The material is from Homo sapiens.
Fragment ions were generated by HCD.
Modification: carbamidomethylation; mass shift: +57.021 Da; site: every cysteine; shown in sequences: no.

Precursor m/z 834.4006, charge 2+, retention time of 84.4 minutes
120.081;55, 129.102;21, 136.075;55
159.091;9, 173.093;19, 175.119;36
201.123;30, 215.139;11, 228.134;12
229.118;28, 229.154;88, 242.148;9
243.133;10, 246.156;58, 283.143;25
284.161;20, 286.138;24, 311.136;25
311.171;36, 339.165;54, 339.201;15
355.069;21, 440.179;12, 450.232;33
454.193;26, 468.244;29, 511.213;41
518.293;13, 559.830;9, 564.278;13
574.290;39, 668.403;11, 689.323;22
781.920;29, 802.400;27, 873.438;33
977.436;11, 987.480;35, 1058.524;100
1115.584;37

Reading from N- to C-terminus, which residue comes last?
R, arginine.

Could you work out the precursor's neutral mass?
Evaluating 2 × (m/z − 1.00728) gives 1666.787 Da.

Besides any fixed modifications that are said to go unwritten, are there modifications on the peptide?
Yes; cyclisation to pyroglutamate on the N-terminus.

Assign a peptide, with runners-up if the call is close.
1) [-17.0265]-QNLDGVANALDNVDAR: 99%

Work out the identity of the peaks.
175.119: y1+ +R
246.156: y2+ +A
574.290: y5+ +NVD
689.323: y6+ +D
802.400: y7+ +L
873.438: y8+ +A
987.480: y9+ +N
1058.524: y10+ +A
339.165: b3+ +[-17.0265]-QNL
454.193: b4+ +D
511.213: b5+ +G
311.171: a3+
201.123: int LD-CO
228.134: int NL
229.118: int LD
286.138: int LDG

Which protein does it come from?
Ubiquitin-like modifier-activating enzyme 1 (UBA1, P22314), residues 566 to 581.

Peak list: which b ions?
b3, b4 and b5.

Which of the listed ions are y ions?
y1, y2, y5, y6, y7, y8, y9 and y10.